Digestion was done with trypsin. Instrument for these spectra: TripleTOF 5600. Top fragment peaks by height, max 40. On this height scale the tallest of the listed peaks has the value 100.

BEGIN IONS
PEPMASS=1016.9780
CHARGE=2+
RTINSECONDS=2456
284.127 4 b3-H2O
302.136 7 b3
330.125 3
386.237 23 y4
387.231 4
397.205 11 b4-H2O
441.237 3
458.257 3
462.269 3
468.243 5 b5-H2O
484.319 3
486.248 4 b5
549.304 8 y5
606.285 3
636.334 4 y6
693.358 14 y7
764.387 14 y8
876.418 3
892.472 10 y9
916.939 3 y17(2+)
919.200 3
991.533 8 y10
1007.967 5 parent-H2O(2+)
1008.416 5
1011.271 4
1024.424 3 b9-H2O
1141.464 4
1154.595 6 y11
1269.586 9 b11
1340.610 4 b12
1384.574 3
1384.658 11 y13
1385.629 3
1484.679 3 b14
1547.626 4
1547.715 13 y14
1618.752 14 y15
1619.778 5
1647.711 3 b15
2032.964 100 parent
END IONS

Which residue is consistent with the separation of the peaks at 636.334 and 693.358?
The peaks are 57.024 apart, matching glycine (G) with residue mass 57.021.

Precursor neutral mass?
It is 2031.941 Da, since (m/z − 1.00728) × 2 gives that value.

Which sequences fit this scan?
AETIAYDDYVQAGSYPAAK
Estimated probability: 99%